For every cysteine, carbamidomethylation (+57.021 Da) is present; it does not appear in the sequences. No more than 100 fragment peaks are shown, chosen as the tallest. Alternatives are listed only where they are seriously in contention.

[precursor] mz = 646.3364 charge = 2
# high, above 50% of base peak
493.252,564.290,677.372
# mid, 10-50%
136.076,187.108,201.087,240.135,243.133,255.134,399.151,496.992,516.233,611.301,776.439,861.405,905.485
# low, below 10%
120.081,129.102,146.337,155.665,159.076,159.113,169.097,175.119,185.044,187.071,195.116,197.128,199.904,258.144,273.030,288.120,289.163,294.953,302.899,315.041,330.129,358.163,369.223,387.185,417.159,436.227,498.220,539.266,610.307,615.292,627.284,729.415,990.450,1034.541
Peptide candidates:
#1 VSAEQ(deam)VIAGFNR	secure
Calculated monoisotopic mass: 1290.6568 Da
Intensity explained: 70%
Bonds covered: 10 of 11
Precursor neutral mass: 1290.658 Da
Order not fixed by the main ion series: V1-S2
Peaks accounted for: 120.081 -> imm. F | 159.076 -> int(SA) | 159.113 -> a2 | 169.097 -> b2-18 | 175.119 -> y1 | 187.108 -> b2 | 201.087 -> int(AE) | 240.135 -> b3-18 | 258.144 -> b3 | 288.120 -> int(SAE) | 289.163 -> y2 | 330.129 -> int(AEQ(deam)) | 358.163 -> int(EQ(deam)V) | 387.185 -> b4 | 417.159 -> int(SAEQ(deam)) | 436.227 -> y3 | 493.252 -> y4 | 498.220 -> b5-18 | 516.233 -> b5 | 564.290 -> y5 | 615.292 -> b6 | 677.372 -> y6 | 776.439 -> y7 | 905.485 -> y8 | 1034.541 -> y9

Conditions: Source organism: Homo sapiens. Which fragmentation method? HCD.